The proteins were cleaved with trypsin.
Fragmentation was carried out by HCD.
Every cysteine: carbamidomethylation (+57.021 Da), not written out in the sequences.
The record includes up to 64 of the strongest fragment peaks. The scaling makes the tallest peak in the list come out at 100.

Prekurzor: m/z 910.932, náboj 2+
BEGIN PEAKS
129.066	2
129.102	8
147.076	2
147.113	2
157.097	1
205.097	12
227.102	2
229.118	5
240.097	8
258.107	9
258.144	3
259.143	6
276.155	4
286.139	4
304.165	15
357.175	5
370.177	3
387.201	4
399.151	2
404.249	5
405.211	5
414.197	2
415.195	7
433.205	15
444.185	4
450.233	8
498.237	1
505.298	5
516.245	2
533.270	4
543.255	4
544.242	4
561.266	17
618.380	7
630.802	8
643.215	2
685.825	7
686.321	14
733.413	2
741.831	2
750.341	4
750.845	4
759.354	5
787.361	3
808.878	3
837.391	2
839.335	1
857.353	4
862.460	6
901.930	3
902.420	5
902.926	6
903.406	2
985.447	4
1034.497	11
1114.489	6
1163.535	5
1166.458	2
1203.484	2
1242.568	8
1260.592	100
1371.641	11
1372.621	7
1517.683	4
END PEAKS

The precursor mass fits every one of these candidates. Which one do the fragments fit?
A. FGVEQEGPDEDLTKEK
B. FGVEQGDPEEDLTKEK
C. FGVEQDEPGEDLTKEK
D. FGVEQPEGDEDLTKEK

Option D.

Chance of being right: 99%
Assigned peaks: {"y1 +K": 147.113, "y2 +E": 276.155, "y3 +K": 404.249, "y4 +T": 505.298, "y5 +L": 618.380, "y6 +D": 733.413, "y7 +E": 862.460, "y9 +GD": 1034.497, "y10 +E": 1163.535, "y11 +P": 1260.592, "y11++": 630.802, "y13 +EQ": 1517.683, "y13++": 759.354, "y14++ +V": 808.878, "y15++ +G": 837.391, "b2 +FG": 205.097, "b3 +V": 304.165, "b4 +E": 433.205, "b5 +Q": 561.266, "b7 +PE": 787.361, "b11": 1203.484, "y1-H2O": 129.102, "y2-H2O": 258.144, "y11-H2O": 1242.568, "y12-NH3": 1371.641, "y12-H2O++": 685.825, "y12-NH3++": 686.321, "y13-H2O++": 750.341, "y13-NH3++": 750.845, "b4-H2O": 415.195, "b5-H2O": 543.255, "b5-NH3": 544.242, "a4": 405.211, "a5": 533.270, "prec-H2O++": 901.930, "prec-NH3++": 902.420, "int(GV)": 157.097, "int(PE)": 227.102, "int(VE)": 229.118, "int(EQ-H2O)": 240.097, "int(EQ)": 258.107, "int(GVE)": 286.139, "int(VEQ)": 357.175, "int(PEGD)": 399.151, "int(GVEQ)": 414.197, "int(PEGDED)": 643.215, "prec-NH3++ 13C": 902.926}